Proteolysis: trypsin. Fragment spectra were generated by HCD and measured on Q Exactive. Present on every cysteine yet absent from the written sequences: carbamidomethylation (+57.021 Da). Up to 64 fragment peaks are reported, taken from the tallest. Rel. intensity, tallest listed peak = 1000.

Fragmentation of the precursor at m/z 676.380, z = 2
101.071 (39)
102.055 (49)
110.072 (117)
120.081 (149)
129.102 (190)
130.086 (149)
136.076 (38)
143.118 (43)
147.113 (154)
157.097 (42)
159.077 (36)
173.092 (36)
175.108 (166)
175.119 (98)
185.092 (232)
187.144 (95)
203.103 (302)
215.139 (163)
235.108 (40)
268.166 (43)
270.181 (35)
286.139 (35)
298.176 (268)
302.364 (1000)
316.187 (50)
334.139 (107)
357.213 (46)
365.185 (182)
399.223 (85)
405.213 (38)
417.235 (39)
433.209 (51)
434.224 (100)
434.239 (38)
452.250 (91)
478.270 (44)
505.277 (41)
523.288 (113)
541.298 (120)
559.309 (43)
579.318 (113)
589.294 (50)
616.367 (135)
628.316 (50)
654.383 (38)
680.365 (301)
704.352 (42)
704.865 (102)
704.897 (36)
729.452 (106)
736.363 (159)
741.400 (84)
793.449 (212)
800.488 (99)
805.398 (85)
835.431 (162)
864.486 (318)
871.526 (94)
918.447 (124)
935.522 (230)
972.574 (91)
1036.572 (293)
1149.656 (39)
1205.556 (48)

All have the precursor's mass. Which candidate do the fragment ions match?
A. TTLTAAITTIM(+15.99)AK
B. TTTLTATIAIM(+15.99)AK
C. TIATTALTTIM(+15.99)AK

A.

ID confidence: 0.99
Ion assignments: 129.102 -> y1-H2O, 130.086 -> y1-NH3, 147.113 -> y1, 173.092 -> int(TA), 175.108 -> a2, 185.092 -> b2-H2O, 187.144 -> int(TL-CO), 203.103 -> b2, 215.139 -> int(TL), 298.176 -> b3-H2O, 316.187 -> b3, 357.213 -> int(LTAA), 365.185 -> y3, 399.223 -> b4-H2O, 417.235 -> b4, 433.209 -> int(TIM(+15.99)A), 478.270 -> y4, 541.298 -> b6-H2O, 559.309 -> b6, 579.318 -> y5, 616.367 -> y6-CH4SO, 654.383 -> b7-H2O, 680.365 -> y6, 729.452 -> y7-CH4SO, 793.449 -> y7, 800.488 -> y8-CH4SO, 864.486 -> y8, 871.526 -> y9-CH4SO, 935.522 -> y9, 972.574 -> y10-CH4SO, 1036.572 -> y10, 1149.656 -> y11
Probable second peptide in the scan: RDWFVVDASEK, charge 2, m/z 676.34; its peaks: 434.224 -> y4, 704.352 -> b5, 918.447 -> b7, 1205.556 -> b10